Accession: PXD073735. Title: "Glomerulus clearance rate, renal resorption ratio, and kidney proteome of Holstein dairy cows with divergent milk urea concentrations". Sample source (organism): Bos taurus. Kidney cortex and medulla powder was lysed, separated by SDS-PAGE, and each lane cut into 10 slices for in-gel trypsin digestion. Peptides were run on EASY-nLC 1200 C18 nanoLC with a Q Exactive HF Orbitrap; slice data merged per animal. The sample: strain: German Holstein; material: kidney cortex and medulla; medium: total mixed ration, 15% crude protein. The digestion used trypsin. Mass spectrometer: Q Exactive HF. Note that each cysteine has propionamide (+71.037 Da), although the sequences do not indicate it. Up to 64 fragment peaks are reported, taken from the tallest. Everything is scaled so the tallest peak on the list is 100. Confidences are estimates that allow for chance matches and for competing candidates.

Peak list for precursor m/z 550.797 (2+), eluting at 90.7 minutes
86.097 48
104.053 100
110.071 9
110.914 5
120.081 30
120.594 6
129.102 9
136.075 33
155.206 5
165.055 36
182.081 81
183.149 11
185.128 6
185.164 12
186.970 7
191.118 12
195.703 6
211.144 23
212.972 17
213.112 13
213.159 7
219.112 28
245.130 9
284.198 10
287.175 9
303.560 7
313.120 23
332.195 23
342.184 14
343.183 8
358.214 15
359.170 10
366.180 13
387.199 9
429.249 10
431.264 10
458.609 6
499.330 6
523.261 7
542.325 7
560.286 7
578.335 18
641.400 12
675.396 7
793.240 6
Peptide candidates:
#1 FALVFPLMY (99%)
PTMs: none | Formula: C57H81N9O11S | Backbone bonds with an ion: 7 of 8 | Peptide ends: one end was not made by the enzyme
Interpreted peaks:
m/z 182.08: y1
m/z 313.12: y2
m/z 523.26: y4
m/z 219.11: b2
m/z 332.20: b3
m/z 431.26: b4
m/z 578.34: b5
m/z 675.40: b6
m/z 191.12: a2
m/z 183.15: int(PL-CO)
m/z 185.13: int(AL)
m/z 185.16: int(LV-CO)
m/z 211.14: int(PL)
m/z 213.16: int(LV)
m/z 245.13: int(FP)
m/z 284.20: int(ALV)
m/z 342.18: int(PLM)
m/z 358.21: int(FPL)
m/z 86.10: imm L/I
m/z 104.05: imm M
m/z 120.08: imm F
m/z 136.08: imm Y